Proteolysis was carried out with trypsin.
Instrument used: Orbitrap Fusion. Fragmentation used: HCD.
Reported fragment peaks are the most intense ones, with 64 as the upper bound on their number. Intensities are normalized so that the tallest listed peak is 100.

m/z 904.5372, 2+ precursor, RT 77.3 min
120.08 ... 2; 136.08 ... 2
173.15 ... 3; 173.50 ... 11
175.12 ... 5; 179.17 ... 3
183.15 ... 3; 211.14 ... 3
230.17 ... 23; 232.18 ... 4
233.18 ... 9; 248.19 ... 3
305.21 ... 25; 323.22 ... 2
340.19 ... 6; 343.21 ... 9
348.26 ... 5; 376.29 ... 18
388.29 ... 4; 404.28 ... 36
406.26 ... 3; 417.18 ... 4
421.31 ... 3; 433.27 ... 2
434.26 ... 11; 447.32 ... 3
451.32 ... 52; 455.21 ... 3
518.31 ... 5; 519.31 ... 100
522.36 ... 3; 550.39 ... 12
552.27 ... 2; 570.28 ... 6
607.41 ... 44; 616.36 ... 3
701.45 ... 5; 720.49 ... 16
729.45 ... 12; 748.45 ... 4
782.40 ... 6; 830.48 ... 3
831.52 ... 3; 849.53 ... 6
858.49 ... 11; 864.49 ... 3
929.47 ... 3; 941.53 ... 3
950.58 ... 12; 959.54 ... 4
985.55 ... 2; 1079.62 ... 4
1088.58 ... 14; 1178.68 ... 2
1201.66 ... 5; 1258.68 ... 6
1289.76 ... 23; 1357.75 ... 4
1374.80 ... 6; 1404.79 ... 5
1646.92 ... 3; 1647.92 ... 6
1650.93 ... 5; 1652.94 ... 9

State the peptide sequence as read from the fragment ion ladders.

Taking the precursor at m/z 904.5372 with its charge of 2+, we get a neutral mass of 1807.060 Da.

y series from the C-terminal end, starting value H2O + H+ (19.018):
y1 451.32: +432.30 = K(+304.21)
y2 550.39: +99.07 = V
y3 607.41: +57.02 = G
y4 720.49: +113.08 = L/I
y5 849.53: +129.04 = E
y6 950.58: +101.05 = T
y7 1079.62: +129.04 = E
y9 1289.76: +210.14 = possibly L/I + P (order not shown)
y10 1404.79: +115.03 = D
From the last y ion to the intact peptide (MH+): 403.28 = V with the terminal +304.21

b ladder from the N-terminus, baseline proton = 1.007:
b1 404.28: +403.27 = V with the terminal +304.21
b2 519.31: +115.03 = D
b3 616.36: +97.05 = P
b4 729.45: +113.09 = L/I
b5 858.49: +129.04 = E
b6 959.54: +101.05 = T
b7 1088.58: +129.04 = E
b8 1201.66: +113.08 = L/I
b9 1258.68: +57.02 = G
b10 1357.75: +99.07 = V
MH+ - H2O - last b ion: 432.31 = K(+304.21)

For the matched peptide, [TMTpro]-VDPLETEIGVK[TMTpro], the calculated mass is 1807.059 Da. Caveat: nothing in these steps tells L from I.

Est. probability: 99%
Fragment ions: 519.31 -> b2; 451.32 -> y1; 607.41 -> y3; 404.28 -> b1; 305.21 -> cleaved tag; 1289.76 -> y9; 376.29 -> a1; 720.49 -> y4; 1088.58 -> b7; 550.39 -> y2; 729.45 -> b4; 950.58 -> y6; 858.49 -> b5; 340.19 -> int. PLE; 1258.68 -> b9; 849.53 -> y5; 570.28 -> int. PLETE; 1404.79 -> y10; 1201.66 -> b8; 701.45 -> a4; 959.54 -> b6; 1357.75 -> b10; 1079.62 -> y7; 211.14 -> int. PL; 941.53 -> b6-H2O; 831.52 -> y5-H2O; 183.15 -> int. PL-CO; 455.21 -> int. DPLE; 616.36 -> b3